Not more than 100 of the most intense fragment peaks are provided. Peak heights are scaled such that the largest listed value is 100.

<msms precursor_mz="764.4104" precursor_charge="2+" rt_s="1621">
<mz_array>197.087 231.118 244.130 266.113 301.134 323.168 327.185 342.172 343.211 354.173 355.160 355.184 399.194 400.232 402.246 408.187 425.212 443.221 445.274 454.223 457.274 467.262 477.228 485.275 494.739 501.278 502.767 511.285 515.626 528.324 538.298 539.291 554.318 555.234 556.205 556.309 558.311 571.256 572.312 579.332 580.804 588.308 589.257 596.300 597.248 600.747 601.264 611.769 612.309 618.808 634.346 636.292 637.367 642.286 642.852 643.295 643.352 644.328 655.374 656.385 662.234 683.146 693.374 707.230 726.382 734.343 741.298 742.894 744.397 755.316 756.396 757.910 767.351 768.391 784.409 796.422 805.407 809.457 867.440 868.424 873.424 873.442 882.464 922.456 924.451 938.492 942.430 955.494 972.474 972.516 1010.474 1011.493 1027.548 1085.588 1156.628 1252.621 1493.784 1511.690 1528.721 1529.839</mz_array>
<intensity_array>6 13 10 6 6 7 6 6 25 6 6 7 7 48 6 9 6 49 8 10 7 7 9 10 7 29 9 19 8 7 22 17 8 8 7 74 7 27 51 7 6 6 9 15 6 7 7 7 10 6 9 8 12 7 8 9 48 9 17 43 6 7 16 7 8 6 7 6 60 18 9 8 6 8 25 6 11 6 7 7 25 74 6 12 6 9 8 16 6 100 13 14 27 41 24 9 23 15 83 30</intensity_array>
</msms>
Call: AATQALVETAATGPAR
Probability correct: 99%
Mods: none
Elemental formula: C64H110N20O23
Monoisotopic mass: 1526.8053 Da
Explained intensity: 53%
Bond coverage: 12 of 15
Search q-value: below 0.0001
Protein match: Conserved hypothetical membrane protein (CCNA_02921, A0A0H3CBS8)
Residues the ladder does not order: P14-R16
Labelled peaks:
972.516	y10
873.442	y9
556.309	b6
744.397	y8
572.312	y6
443.221	b5
643.352	y7
400.232	y4
1085.588	y11
501.278	y5
1027.548	b11
343.211	y3
784.409	b8
1156.628	y12
538.298	b6-H2O
539.291	b6-NH3
655.374	b7
693.374	y14++
955.494	y10-NH3
637.367	b7-H2O
244.130	b3
938.492	b10-H2O
634.346	y13-NH3++
642.852	y13++
726.382	y8-H2O
868.424	b9-NH3
355.160	b4-NH3
425.212	b5-H2O
354.173	b4-H2O

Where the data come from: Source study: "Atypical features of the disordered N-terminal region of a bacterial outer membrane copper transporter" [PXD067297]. The biological source of the sample is Caulobacter vibrioides NA1000. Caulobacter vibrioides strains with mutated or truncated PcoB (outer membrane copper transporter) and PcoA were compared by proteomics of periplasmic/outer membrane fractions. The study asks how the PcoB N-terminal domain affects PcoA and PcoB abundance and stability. Conditions of this sample: strain: NA1000; medium: PYE. Proteins were digested with trypsin. The data come from timsTOF Pro.